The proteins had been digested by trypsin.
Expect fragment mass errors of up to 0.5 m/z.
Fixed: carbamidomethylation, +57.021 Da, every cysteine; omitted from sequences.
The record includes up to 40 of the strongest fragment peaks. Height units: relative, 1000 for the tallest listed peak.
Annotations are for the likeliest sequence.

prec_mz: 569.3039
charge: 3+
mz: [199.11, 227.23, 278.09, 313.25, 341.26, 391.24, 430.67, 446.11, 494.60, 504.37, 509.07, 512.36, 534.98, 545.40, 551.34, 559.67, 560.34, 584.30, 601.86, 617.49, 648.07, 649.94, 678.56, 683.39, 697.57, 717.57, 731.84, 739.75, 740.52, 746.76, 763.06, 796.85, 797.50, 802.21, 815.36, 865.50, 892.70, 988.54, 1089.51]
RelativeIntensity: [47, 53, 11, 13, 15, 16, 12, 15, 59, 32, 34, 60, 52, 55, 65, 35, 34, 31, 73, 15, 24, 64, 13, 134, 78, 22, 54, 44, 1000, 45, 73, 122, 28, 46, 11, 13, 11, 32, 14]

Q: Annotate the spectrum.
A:
199.11  a2
227.23  b2
341.26  b3
504.37  b4
545.40  y9 2+
601.86  y10 2+
648.07  b11 2+
683.39  y11 2+
697.57  b12 2+
740.52  y12 2+
763.06  b13 2+
796.85  y13 2+
988.54  y8
1089.51  y9

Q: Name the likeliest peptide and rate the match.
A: LLNYITPDKVHVMY (99%)

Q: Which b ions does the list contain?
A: b2, b3, b4, b11, b12 and b13.

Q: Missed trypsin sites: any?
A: Missed cleavage count: 1; located after K9.

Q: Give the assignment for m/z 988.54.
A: m/z 988.54 is y8: the last 8 residues (PDKVHVMY), charge 1+.